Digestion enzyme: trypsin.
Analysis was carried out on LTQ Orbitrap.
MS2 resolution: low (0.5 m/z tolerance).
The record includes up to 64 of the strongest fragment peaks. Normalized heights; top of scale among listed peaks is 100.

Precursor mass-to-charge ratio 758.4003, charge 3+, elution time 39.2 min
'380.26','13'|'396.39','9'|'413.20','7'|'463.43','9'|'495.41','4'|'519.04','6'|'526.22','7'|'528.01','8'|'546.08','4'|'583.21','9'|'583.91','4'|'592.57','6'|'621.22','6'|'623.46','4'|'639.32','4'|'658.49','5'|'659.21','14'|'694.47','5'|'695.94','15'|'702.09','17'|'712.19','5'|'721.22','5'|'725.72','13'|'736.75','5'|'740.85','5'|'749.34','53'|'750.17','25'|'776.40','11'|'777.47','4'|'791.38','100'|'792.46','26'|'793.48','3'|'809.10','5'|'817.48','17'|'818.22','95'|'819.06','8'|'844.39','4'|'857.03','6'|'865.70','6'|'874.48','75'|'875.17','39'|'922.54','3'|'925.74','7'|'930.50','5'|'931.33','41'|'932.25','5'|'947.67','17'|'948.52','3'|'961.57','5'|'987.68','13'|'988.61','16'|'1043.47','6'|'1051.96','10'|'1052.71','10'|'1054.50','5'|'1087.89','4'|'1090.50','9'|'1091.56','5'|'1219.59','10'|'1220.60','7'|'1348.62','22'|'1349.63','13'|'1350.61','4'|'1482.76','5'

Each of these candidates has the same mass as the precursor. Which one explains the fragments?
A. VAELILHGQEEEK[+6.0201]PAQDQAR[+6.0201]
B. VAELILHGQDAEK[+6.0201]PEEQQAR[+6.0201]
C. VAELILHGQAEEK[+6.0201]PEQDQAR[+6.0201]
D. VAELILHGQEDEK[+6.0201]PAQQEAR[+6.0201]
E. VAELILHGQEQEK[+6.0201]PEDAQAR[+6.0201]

A - VAELILHGQEEEK[+6.0201]PAQDQAR[+6.0201].

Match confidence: very strong
Explained peaks: 380.26 [y3]; 396.39 [y7++]; 413.20 [b4]; 463.43 [y8++]; 526.22 [b5]; 583.21 [y10-H2O++ or y15+++]; 592.57 [y10++]; 639.32 [b6]; 702.09 [y18+++]; 725.72 [y19+++]; 749.34 [y13++]; 776.40 [b7]; 777.47 [b7 13C]; 791.38 [y7]; 792.46 [y7 13C]; 818.22 [y14++]; 874.48 [y15++]; 931.33 [y16++]; 947.67 [b17++]; 961.57 [b9]; 987.68 [y17++]; 1051.96 [y18++]; 1054.50 [y9]; 1090.50 [b10]; 1091.56 [b10 13C]; 1219.59 [b11]; 1220.60 [b11 13C]; 1348.62 [b12]; 1349.63 [b12 13C]; 1482.76 [b13]